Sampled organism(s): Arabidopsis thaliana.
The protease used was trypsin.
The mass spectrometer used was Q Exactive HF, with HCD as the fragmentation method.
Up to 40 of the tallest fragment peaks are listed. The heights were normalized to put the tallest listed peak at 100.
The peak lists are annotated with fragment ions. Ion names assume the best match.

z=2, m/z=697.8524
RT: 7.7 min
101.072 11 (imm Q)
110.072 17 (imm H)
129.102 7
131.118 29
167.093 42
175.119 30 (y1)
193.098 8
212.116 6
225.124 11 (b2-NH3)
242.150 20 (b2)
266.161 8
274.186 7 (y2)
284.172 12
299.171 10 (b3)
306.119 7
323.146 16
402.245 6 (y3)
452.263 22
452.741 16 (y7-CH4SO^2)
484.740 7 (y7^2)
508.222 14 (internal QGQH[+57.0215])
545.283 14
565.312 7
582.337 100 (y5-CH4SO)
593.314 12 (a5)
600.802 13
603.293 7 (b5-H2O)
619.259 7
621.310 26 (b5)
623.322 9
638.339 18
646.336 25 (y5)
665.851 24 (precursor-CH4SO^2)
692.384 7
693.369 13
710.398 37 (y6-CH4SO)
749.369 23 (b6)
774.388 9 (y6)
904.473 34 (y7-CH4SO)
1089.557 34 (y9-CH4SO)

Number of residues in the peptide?
Length: 11 residues.

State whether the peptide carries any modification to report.
Yes, namely carbamidomethylation on H5 and oxidation on M8.

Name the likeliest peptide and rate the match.
LQGQH[+57.0215]QPM[+15.9949]QVR, probability 0.85